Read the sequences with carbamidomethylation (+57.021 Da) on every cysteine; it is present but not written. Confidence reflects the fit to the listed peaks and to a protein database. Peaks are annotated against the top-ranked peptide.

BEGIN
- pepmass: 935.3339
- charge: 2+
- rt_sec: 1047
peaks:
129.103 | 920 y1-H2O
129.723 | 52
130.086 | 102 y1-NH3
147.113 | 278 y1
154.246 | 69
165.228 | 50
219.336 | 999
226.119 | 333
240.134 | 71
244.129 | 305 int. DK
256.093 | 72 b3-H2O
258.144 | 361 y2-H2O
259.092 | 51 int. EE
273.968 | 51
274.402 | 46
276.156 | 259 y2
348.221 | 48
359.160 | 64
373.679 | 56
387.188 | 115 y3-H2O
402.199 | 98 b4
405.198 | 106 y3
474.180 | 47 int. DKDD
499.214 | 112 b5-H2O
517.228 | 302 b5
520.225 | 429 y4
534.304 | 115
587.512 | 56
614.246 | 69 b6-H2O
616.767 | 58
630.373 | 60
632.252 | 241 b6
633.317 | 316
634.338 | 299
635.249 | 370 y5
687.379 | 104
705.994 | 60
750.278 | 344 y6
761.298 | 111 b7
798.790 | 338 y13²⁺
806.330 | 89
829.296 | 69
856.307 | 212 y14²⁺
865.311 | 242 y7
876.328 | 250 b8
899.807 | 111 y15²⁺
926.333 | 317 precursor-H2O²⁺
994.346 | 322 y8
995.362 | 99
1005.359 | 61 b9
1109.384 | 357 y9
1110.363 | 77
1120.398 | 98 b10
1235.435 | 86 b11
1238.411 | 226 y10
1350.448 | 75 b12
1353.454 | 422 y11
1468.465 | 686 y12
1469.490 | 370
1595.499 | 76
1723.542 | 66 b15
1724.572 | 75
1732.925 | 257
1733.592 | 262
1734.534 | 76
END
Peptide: ASDKDDEDEDDDDEEK
Probability correct: 99%
Also possible: -
Modified residues: none; Precursor error: -1.2 ppm; Source protein: Calreticulin (Calr, P29413); Protein positions: 375-390; Species: Drosophila melanogaster; Order taken from the database: none

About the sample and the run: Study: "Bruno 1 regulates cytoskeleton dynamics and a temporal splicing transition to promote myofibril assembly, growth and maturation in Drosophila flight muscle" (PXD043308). Species: Drosophila melanogaster. Conditions of this sample: material: flight muscle. Proteolysis: trypsin. The measurements used Q Exactive HF as the mass spectrometer and HCD for fragmentation.